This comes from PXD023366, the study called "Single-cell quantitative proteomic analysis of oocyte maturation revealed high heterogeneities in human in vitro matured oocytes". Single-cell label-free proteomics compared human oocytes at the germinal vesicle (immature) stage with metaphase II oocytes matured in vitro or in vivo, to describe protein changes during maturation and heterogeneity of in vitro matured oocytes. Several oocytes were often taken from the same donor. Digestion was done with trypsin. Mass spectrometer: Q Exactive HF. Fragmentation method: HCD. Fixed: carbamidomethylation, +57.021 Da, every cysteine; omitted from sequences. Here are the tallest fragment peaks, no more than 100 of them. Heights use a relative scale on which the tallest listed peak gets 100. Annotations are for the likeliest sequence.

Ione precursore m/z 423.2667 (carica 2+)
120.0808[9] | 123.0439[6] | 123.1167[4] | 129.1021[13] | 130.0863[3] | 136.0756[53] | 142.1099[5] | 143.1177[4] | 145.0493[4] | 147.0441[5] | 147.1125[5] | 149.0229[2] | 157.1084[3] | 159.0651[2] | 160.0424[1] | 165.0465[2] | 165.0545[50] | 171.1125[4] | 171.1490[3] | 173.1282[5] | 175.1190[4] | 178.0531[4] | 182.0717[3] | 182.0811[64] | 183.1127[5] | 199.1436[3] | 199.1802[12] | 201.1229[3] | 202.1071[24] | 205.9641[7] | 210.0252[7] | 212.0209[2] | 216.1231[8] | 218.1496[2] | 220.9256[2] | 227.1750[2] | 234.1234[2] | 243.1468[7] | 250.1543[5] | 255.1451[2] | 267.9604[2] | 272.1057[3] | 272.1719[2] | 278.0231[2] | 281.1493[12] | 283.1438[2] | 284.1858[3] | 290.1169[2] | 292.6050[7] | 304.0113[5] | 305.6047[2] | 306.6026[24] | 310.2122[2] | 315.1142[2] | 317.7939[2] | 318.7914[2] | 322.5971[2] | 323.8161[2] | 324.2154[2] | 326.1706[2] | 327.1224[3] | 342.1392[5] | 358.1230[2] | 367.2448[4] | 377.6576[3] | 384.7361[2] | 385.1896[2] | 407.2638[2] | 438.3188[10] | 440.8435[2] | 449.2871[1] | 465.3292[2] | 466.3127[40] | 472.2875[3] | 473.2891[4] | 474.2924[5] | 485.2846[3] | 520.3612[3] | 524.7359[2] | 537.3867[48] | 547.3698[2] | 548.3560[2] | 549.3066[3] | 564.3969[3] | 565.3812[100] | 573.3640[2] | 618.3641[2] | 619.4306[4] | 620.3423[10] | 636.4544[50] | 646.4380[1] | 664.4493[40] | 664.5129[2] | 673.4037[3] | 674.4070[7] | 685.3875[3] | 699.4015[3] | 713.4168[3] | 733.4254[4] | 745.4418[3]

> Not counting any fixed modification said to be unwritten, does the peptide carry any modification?
No reportable modification.

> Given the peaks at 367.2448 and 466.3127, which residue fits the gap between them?
A residue mass of 99.0684, that of valine (V), matches the observed gap of 99.0679.

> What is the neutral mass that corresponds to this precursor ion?
844.519 Da. Working: subtract the proton mass 1.00728 from the m/z, then multiply by 2.

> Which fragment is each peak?
182.0811 y1+, 281.1493 y2+, 367.2448 b3+, 466.3127 b4+, 565.3812 b5+, 664.4493 b6+, 449.2871 b4-NH3+, 547.3698 b5-H2O+, 548.3560 b5-NH3+, 646.4380 b6-H2O+, 324.2154 b6-NH3++, 438.3188 a4+, 537.3867 a5+, 636.4544 a6+, 310.2122 int(PLV), 136.0756 immonium Y

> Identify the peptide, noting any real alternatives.
RPLVVVY
Probability correct: 85%
Lower-ranked matches: anything else - 15%

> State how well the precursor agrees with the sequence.
Theoretical m/z 423.2658; mass error +2.1 ppm.

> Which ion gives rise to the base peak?
m/z 565.3812 is assigned as b5+, that is, the first 5 residues (RPLVV), charge 1+.

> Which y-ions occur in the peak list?
y1 and y2.